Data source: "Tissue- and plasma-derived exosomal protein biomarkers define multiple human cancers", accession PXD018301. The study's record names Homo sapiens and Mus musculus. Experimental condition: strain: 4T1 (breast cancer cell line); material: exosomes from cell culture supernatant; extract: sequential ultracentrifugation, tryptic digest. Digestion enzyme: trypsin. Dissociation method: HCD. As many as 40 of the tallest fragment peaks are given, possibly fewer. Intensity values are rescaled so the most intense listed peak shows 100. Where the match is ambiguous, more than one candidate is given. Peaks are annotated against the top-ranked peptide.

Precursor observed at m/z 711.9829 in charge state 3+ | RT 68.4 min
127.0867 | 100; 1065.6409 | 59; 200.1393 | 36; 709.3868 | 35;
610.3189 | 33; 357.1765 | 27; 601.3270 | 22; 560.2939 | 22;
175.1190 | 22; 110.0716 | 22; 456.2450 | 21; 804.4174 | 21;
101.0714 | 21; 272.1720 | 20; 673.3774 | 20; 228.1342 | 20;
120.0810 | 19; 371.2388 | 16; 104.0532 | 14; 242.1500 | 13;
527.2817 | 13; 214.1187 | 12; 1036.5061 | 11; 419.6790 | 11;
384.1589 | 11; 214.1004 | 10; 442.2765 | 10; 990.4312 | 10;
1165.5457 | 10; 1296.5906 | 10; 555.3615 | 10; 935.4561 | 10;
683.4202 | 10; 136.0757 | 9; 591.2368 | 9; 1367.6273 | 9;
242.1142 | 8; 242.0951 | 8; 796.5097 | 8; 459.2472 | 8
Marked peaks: 175.1190 -> y1 +R, 459.2472 -> y3 +FH, 560.2939 -> y4 +T, 673.3774 -> y5 +L, 804.4174 -> y6 +M, 935.4561 -> y7 +M, 1036.5061 -> y8 +T, 1165.5457 -> y9 +E, 1296.5906 -> y10 +M, 1367.6273 -> y11 +A, 990.4312 -> y16(2+), 242.1142 -> b2 +(+57.02)-PS, 384.1589 -> b6(2+), 419.6790 -> b7(2+) +A, 591.2368 -> b10-18(2+), 127.0867 -> a1, 214.1187 -> a2, 101.0714 -> imm(Q), 104.0532 -> imm(M), 110.0716 -> imm(H), 120.0810 -> imm(F)
Suggested sequence: (+57.02)-PSQMEHAMETMMLTFHR (prob. 0.80)
Neutral mass: 2132.927 Da